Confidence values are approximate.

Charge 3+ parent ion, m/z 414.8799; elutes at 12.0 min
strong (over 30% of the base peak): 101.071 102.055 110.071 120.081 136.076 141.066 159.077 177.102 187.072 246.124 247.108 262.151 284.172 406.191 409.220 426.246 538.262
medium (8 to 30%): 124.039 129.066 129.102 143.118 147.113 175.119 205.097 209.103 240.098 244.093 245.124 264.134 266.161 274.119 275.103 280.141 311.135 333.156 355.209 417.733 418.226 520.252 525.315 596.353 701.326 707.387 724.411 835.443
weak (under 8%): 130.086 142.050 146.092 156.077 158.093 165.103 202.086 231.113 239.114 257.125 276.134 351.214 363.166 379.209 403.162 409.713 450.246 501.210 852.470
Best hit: GEGFQQAVAAHK (0.99)
Modified residues: none
Formula: C54H83N17O17
Theoretical neutral mass: 1241.6153 Da
Precursor mass error: +2.1 ppm
Fragment annotation: 101.071 imm. Q, 102.055 imm. E, 110.071 imm. H, 120.081 imm. F, 129.102 y1-H2O, 130.086 y1-NH3, 147.113 y1, 159.077 a2, 187.072 b2, 244.093 b3, 266.161 y2-H2O, 280.141 internal-AAH, 284.172 y2, 333.156 internal-GFQ, 355.209 y3, 379.209 internal-VAAH, 409.220 y4-NH3, 418.226 y8-NH3^2, 426.246 y4, 501.210 b5-H2O, 525.315 y5, 596.353 y6, 707.387 y7-NH3, 724.411 y7, 835.443 y8-NH3, 852.470 y8

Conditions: Digestion: trypsin. Acquired with HCD fragmentation.